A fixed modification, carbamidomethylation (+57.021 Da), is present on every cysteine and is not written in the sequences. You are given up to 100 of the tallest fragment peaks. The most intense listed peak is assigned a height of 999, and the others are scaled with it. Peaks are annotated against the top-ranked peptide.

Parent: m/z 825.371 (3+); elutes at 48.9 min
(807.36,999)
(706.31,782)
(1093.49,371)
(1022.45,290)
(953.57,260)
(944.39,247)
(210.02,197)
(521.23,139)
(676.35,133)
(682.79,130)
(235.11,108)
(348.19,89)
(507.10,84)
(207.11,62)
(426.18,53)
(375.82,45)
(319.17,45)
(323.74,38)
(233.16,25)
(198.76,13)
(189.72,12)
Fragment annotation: 207.11 [a2]; 235.11 [b2]; 319.17 [y3]; 348.19 [b3]; 521.23 [y5]; 706.31 [y7]; 807.36 [y8]; 1022.45 [y10]; 1093.49 [y11]
Top hit: SFLAEGGDNFTELANTTGQSDSGR [90%]
Mods: none
Calculated mass: 2473.0993 Da
Measured neutral mass: 2473.091 Da
Termini: one end was not made by the enzyme
Residues the ladder does not order: S1-F2, A4-L13, N15-T16, G18-Q19, S20-D21, S22-R24

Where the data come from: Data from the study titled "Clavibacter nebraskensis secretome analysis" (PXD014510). Sample species: Clavibacter nebraskensis NCPPB 2581. Sample conditions: material: bacterial secretome; strain: DOAB232 (weakly aggressive); medium: tomato xylem sap (non-host). Proteins were proteolysed with trypsin. Acquisition instrument: Q Exactive.